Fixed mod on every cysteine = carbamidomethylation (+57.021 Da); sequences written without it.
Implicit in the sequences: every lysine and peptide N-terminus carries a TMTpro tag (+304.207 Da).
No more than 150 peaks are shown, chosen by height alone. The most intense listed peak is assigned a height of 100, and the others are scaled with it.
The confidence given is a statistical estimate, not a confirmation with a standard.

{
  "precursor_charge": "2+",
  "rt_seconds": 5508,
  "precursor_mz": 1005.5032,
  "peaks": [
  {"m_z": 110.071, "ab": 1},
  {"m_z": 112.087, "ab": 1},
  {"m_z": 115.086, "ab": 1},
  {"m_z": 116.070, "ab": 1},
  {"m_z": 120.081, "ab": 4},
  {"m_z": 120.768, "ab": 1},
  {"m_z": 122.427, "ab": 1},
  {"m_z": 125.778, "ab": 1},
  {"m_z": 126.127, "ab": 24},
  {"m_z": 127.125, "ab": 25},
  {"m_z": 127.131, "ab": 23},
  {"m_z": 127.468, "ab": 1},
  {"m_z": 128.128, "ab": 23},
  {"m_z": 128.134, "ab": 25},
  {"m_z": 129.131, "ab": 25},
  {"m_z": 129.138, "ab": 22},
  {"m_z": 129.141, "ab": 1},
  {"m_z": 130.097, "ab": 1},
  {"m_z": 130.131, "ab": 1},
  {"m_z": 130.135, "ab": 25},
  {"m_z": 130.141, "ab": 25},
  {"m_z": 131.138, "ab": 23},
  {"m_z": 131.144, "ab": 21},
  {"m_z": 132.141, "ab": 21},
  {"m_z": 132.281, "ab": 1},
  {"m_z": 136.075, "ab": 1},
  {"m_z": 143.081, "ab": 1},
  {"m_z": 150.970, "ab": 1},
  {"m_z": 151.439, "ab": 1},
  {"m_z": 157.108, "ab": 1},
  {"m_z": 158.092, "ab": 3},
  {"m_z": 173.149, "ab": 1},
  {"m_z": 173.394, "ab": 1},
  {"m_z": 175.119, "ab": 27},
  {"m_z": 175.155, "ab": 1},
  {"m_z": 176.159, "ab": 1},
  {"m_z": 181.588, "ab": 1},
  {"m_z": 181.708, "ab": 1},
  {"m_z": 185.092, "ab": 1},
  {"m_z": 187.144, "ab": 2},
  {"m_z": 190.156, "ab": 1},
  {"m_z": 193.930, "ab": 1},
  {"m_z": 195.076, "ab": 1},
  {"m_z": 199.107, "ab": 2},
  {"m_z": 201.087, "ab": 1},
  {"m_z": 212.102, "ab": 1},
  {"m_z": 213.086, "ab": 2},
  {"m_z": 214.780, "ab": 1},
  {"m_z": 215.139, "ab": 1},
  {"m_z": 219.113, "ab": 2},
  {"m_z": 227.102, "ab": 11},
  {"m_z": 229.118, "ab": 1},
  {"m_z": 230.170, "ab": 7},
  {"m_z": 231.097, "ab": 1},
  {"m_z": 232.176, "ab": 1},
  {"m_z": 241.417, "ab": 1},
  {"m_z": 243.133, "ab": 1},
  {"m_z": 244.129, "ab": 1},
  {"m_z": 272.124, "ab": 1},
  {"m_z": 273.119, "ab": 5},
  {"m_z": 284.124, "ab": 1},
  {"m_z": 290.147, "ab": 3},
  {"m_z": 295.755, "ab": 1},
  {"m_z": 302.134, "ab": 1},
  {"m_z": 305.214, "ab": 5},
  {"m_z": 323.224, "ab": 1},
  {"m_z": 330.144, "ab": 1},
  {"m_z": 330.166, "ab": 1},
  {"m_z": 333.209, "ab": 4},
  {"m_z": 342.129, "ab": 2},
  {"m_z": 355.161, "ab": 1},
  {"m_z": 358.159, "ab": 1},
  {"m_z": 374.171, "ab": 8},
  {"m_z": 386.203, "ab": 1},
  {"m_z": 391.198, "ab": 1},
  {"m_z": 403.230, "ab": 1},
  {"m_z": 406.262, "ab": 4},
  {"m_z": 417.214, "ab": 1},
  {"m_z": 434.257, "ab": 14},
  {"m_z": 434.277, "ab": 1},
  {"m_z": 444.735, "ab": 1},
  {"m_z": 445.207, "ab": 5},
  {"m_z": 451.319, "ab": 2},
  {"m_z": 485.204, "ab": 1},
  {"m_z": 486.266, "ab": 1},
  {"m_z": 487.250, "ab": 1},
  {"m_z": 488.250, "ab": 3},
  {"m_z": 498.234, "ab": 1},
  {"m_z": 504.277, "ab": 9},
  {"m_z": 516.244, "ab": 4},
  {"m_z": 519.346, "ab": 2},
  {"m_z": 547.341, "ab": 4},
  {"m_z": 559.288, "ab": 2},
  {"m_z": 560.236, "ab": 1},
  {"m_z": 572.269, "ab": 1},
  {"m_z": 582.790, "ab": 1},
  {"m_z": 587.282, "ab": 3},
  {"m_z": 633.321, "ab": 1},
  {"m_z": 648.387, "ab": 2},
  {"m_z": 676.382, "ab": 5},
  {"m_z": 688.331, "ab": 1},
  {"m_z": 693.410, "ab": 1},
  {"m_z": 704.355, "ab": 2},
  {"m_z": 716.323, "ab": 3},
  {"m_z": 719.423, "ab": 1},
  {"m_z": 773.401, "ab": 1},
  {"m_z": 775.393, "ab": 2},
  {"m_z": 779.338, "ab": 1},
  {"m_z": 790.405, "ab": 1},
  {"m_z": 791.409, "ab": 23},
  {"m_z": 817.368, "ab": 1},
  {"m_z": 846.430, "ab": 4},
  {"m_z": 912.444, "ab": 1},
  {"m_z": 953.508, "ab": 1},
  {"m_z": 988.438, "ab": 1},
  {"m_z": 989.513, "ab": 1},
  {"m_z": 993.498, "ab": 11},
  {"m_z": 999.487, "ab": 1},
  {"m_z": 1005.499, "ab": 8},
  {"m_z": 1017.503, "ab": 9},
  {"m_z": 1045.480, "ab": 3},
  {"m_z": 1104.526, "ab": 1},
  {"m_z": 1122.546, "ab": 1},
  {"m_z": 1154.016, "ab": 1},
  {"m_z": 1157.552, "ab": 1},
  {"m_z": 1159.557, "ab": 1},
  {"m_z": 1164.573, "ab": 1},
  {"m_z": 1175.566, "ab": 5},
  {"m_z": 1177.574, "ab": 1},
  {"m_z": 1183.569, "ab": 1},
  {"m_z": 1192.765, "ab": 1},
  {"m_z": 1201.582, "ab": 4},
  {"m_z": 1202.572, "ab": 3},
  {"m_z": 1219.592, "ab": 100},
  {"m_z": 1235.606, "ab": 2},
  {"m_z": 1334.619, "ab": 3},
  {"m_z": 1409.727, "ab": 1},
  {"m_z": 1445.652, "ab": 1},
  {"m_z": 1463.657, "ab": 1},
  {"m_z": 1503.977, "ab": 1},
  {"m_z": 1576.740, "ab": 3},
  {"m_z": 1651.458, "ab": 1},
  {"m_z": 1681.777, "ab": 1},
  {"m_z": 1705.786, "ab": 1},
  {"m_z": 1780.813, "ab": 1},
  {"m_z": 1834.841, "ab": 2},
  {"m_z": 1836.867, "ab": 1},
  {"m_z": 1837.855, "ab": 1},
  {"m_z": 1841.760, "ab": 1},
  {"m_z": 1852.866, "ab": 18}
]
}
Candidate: ELEDPEFAAAETLDR (99%)
Mods: only the fixed ones | Calculated mass: 2008.9914 Da | Intensity explained: 86% | Backbone bonds with an ion: 14 of 14 | Protein match: Spermatogenesis-associated serine-rich protein 2 (Spats2, Q8K1N4) | Location: 159-173 | Protein's organism: Mus musculus | Measured neutral mass: 2008.992 Da | Order not fixed by the main ion series: none
Assigned peaks: 112.087: immonium R-NH3, 115.086: AA-CO internal, 120.081: immonium F, 126.127: reporter, 127.125: reporter, 127.131: reporter, 128.128: reporter, 128.134: reporter, 129.131: reporter, 129.138: reporter, 129.141: reporter, 130.131: reporter, 130.135: reporter, 130.141: reporter, 131.138: reporter, 131.144: reporter, 132.141: reporter, 143.081: AA internal, 157.108: y1-H2O, 158.092: y1-NH3, 175.119: y1, 185.092: DP-CO internal, 187.144: TL-CO internal, 199.107: PE-CO internal, 201.087: AE internal, 213.086: DP internal, 215.139: TL internal, 219.113: FA internal, 227.102: PE internal, 229.118: LD internal, 231.097: ET internal, 243.133: LE internal, 272.124: AAE internal, 273.119: y2-NH3, 284.124: AET-H2O internal, 290.147: y2, 302.134: AET internal, 305.214: cleaved tag, 330.166: TLD internal, 342.129: EDP internal, 358.159: LED internal, 374.171: PEF internal, 386.203: y3-NH3, 403.230: y3, 406.262: a1, 434.257: b1, 445.207: PEFA internal, 486.266: y4-H2O, 487.250: y4-NH3, 488.250: y9-H2O++, 504.277: y4, 516.244: PEFAA internal, 519.346: a2, 547.341: b2, 587.282: PEFAAA internal, 633.321: y5, 648.387: a3, 676.382: b3, 704.355: y6, 773.401: b4-H2O, 775.393: y7, 791.409: b4, 846.430: y8, 989.513: a6, 993.498: y9, 999.487: b6-H2O, 1005.499: precursor++, 1017.503: b6, 1104.526: y10-H2O, 1122.546: y10, 1164.573: b7, 1201.582: y11-H2O, 1219.592: y11, 1235.606: b8, 1334.619: y12, 1445.652: y13-H2O, 1463.657: y13, 1576.740: y14

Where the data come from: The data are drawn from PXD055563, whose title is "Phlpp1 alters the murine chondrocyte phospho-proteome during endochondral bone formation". Species sampled: Mus musculus. Conditions of this sample: material: chondrocytes; extract: total protein (unenriched); fraction: 04. Digestion protease: trypsin. Instrument: Orbitrap Fusion Lumos.